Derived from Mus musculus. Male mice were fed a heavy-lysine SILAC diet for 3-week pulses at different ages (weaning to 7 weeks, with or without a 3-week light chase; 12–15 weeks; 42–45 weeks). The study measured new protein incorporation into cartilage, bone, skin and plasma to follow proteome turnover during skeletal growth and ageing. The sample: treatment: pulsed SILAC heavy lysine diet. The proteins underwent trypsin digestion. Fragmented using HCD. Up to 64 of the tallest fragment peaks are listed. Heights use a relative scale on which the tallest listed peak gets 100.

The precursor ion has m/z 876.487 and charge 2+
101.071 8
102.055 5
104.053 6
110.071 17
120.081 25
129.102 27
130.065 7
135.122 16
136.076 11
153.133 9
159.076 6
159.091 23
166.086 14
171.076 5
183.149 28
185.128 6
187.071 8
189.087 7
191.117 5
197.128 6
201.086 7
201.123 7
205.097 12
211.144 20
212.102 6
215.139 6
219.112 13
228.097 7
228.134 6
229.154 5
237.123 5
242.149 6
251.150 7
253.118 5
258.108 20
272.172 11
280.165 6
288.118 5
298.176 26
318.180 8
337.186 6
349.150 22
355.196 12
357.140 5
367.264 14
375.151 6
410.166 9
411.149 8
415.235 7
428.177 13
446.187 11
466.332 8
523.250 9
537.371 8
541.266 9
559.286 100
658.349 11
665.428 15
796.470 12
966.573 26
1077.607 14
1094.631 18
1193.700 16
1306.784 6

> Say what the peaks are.
101.071 Q immonium; 102.055 E immonium; 104.053 M immonium; 135.122 y1-H2O; 153.133 y1; 171.076 b2-H2O; 189.087 b2; 228.097 b3-H2O; 242.149 int. AAV; 258.108 int. GEA; 288.118 int. TGE; 357.140 b4-H2O; 367.264 y3; 375.151 b4; 428.177 b5-H2O; 446.187 b5; 466.332 y4; 537.371 y5; 541.266 b6-H2O; 665.428 y7; 796.470 y8; 966.573 y10; 1077.607 y11-NH3; 1094.631 y11; 1193.700 y12; 1306.784 y13

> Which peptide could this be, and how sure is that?
STGEALVQGLMGAAVTLK[Label:13C(6)]
Match confidence: almost certain

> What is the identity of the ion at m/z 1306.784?
Assignment for m/z 1306.784: y13, i.e. the last 13 residues (LVQGLMGAAVTLK), charge 1+.